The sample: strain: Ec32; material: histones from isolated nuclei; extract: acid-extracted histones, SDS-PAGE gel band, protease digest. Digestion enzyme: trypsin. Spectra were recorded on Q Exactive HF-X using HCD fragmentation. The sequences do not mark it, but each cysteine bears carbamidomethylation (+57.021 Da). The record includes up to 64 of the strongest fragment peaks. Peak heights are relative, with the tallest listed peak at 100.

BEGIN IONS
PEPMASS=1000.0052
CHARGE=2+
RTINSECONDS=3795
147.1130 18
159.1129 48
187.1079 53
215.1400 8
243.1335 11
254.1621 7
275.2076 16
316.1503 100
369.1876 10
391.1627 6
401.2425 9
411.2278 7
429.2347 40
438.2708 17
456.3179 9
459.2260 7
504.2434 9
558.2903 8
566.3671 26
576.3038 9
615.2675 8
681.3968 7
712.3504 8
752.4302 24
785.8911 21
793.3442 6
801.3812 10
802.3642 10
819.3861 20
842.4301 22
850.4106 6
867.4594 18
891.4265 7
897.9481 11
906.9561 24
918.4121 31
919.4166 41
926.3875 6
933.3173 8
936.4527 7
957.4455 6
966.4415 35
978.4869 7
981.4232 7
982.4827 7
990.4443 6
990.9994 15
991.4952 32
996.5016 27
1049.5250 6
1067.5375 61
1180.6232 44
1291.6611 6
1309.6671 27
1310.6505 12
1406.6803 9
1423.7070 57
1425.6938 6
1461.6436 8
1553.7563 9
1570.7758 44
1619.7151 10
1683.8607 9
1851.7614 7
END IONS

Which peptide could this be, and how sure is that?
1. SVELFNELAEDADKYKK 99%

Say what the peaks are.
  147.1130 y1
  159.1129 a2
  187.1079 b2
  215.1400 internal EL-CO
  243.1335 internal EL
  275.2076 y2
  316.1503 b3
  391.1627 internal FNE
  401.2425 a4
  411.2278 b4-H2O
  429.2347 b4
  438.2708 y3
  504.2434 internal ELFN
  558.2903 b5-H2O
  566.3671 y4
  576.3038 b5
  681.3968 y5
  712.3504 y12 2+
  752.4302 y6
  785.8911 y13 2+
  801.3812 b7-H2O
  802.3642 b7-NH3
  819.3861 b7
  842.4301 y14 2+
  867.4594 y7
  897.9481 y15-H2O 2+
  906.9561 y15 2+
  978.4869 y8-H2O
  990.9994 precursor-H2O 2+
  991.4952 precursor-NH3 2+
  996.5016 y8
  1049.5250 y9-H2O
  1067.5375 y9
  1180.6232 y10
  1291.6611 y11-H2O
  1309.6671 y11
  1406.6803 y12-NH3
  1423.7070 y12
  1553.7563 y13-NH3
  1570.7758 y13
  1683.8607 y14

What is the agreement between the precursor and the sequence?
Using the theoretical m/z of 1000.0046, one obtains an error of +0.6 ppm.

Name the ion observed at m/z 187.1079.
That peak, m/z 187.1079, is b2: the first 2 residues (SV), charge 1+.

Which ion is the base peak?
It is b3 at m/z 316.1503: the first 3 residues (SVE), charge 1+.

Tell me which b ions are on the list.
b2, b3, b4, b5 and b7.